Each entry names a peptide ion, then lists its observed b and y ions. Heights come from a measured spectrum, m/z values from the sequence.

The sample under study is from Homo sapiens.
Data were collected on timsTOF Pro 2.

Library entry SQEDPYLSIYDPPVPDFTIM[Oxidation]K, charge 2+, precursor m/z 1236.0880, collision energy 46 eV
<peaks>
294.148   1.00 "y2"
460.167   0.91 "b4"
508.280   0.40 "y4"
557.220   0.65 "b5"
655.348   0.34 "y5"
720.284   0.34 "b6"
833.368   0.94 "b7"
867.428   0.60 "y7"
920.400   0.49 "b8"
966.496   0.15 "y8"
1033.484   0.58 "b9"
1063.549   0.17 "y9"
1160.602   0.32 "y10"
1196.547   0.32 "b10"
1311.574   0.34 "b11"
1438.692   0.18 "y12"
</peaks>

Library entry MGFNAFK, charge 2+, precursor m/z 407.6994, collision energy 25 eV
<peaks>
294.181   0.84 "y2"
365.218   0.21 "y3"
479.261   0.25 "y4"
521.218   0.21 "b5"
626.330   0.13 "y5"
683.351   1.00 "y6"
</peaks>

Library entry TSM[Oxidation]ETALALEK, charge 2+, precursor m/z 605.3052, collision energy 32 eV
<peaks>
276.155   0.90 "y2"
336.122   0.63 "b3"
389.239   0.64 "y3"
460.277   0.51 "y4"
465.165   0.13 "b4"
566.213   0.27 "b5"
573.361   0.91 "y5"
637.250   0.24 "b6"
644.398   0.43 "y6"
745.445   1.00 "y7"
750.334   0.12 "b7"
821.371   0.51 "b8"
874.488   0.72 "y8"
1021.523   0.65 "y9"
1108.555   0.26 "y10"
</peaks>

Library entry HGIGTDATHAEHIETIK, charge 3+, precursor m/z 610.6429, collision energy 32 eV
<peaks>
260.197   0.52 "y2"
308.172   0.27 "b3"
361.245   0.25 "y3"
365.193   0.27 "b4"
370.719   0.45 "y6++"
445.709   0.23 "b9++"
466.241   0.37 "b5"
481.228   0.32 "b10++"
490.287   0.32 "y4"
539.288   0.34 "y9++"
545.749   0.65 "b11++"
581.268   0.52 "b6"
603.371   0.56 "y5"
614.279   1.00 "b12++"
625.330   0.29 "y11++"
652.305   0.43 "b7"
670.821   0.44 "b13++"
733.368   0.52 "y13++"
735.342   0.40 "b14++"
740.430   0.53 "y6"
753.353   0.28 "b8"
761.878   0.21 "y14++"
785.866   0.74 "b15++"
818.420   0.37 "y15++"
846.931   0.57 "y16++"
869.473   0.39 "y7"
890.411   0.41 "b9"
940.510   0.12 "y8"
1077.569   0.24 "y9"
</peaks>

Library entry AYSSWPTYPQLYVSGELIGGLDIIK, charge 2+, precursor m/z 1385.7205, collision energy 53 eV
<peaks>
595.251   0.83 "b5"
658.413   0.93 "y6"
715.435   1.00 "y7"
793.352   0.26 "b7"
828.519   0.71 "y8"
956.415   0.57 "b8"
1053.468   0.55 "b9"
1127.667   0.57 "y11"
</peaks>

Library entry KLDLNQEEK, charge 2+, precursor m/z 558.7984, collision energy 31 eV
<peaks>
276.155   0.51 "y2"
357.213   0.17 "b3"
405.198   0.19 "y3"
470.297   0.26 "b4"
533.257   0.57 "y4"
584.340   0.41 "b5"
647.299   0.39 "y5"
712.399   0.24 "b6"
760.384   0.46 "y6"
841.441   0.19 "b7"
875.411   1.00 "y7"
970.484   0.09 "b8"
988.495   0.27 "y8"
</peaks>

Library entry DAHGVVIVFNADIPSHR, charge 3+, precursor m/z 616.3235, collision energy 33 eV
<peaks>
324.130   0.27 "b3"
346.690   0.25 "b7++"
381.152   0.28 "b4"
396.224   0.37 "b8++"
398.209   0.22 "y7++"
399.210   0.22 "y3"
455.230   0.07 "y8++"
469.758   0.38 "b9++"
480.220   0.34 "b5"
496.263   0.79 "y4"
579.289   1.00 "b6"
609.347   0.34 "y5"
619.812   0.26 "b12++"
692.373   0.55 "b7"
724.374   0.37 "y6"
791.441   0.24 "b8"
795.411   0.18 "y7"
909.454   0.28 "y8"
938.509   0.21 "b9"
1056.522   0.11 "y9"
</peaks>

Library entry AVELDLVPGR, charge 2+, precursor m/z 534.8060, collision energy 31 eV
<peaks>
232.140   0.11 "y2"
300.155   0.19 "b3"
329.193   0.11 "y3"
413.239   0.23 "b4"
428.262   0.57 "y4"
528.266   0.08 "b5"
541.346   0.78 "y5"
641.350   0.04 "b6"
656.373   1.00 "y6"
769.457   0.60 "y7"
898.499   0.23 "y8"
</peaks>

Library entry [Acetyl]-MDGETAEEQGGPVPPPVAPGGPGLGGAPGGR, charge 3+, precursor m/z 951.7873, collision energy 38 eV
<peaks>
346.107   0.71 "b3"
386.215   0.17 "y4"
419.730   0.38 "y10++"
457.252   0.51 "y5"
475.149   0.18 "b4"
514.273   0.32 "y6"
525.278   1.00 "y13++"
560.797   0.31 "y14++"
571.295   0.17 "y7"
576.197   0.28 "b5"
647.234   0.16 "b6"
658.857   0.33 "y16++"
684.379   0.26 "y8"
707.383   0.40 "y17++"
741.400   0.07 "y9"
755.910   0.75 "y18++"
776.277   0.07 "b7"
838.453   0.33 "y10"
853.970   0.08 "y20++"
882.481   0.17 "y21++"
895.474   0.34 "y11"
905.319   0.26 "b8"
910.992   0.15 "y22++"
952.496   0.33 "y12"
975.021   0.19 "y23++"
1033.378   0.30 "b9"
1039.542   0.26 "y24++"
1049.549   0.17 "y13"
1090.399   0.29 "b10"
1104.064   0.38 "y25++"
1120.586   0.07 "y14"
</peaks>

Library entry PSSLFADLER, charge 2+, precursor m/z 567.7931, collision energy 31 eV
<peaks>
385.208   0.38 "b4"
417.246   0.23 "y3"
532.273   0.29 "y4"
603.310   0.43 "y5"
750.378   1.00 "y6"
950.494   0.47 "y8"
</peaks>

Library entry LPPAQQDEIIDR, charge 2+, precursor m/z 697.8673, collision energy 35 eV
<peaks>
290.146   1.00 "y2"
403.230   0.54 "y3"
507.293   0.66 "b5"
516.314   0.62 "y4"
645.357   0.38 "y5"
888.442   0.58 "y7"
1016.501   0.40 "y8"
1087.538   0.46 "y9"
1184.591   0.51 "y10"
1281.643   0.42 "y11"
</peaks>

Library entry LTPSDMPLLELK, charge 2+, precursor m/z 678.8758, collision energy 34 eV
<peaks>
215.139   0.73 "b2"
260.197   0.51 "y2"
389.239   0.72 "y3"
615.408   0.12 "y5"
645.291   0.37 "b6"
712.460   1.00 "y6"
843.501   0.26 "y7"
958.528   0.60 "y8"
968.512   0.16 "b9"
1045.560   0.29 "y9"
1142.613   0.56 "y10"
</peaks>

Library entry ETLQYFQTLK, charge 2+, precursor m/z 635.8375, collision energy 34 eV
<peaks>
231.098   0.17 "b2"
260.197   0.26 "y2"
344.182   0.20 "b3"
361.245   0.38 "y3"
472.240   0.21 "b4"
489.303   0.74 "y4"
635.304   0.14 "b5"
636.372   1.00 "y5"
782.372   0.12 "b6"
799.435   0.90 "y6"
927.493   0.36 "y7"
1040.578   0.17 "y8"
1141.625   0.05 "y9"
</peaks>

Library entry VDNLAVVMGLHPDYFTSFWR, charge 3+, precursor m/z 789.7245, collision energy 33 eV
<peaks>
329.146   0.71 "b3"
442.230   0.39 "b4"
513.267   0.20 "b5"
678.312   0.98 "y10++"
734.854   0.52 "y11++"
828.885   0.57 "y13++"
878.419   1.00 "y14++"
927.953   0.80 "y15++"
963.472   0.82 "y16++"
1134.549   0.39 "y19++"
</peaks>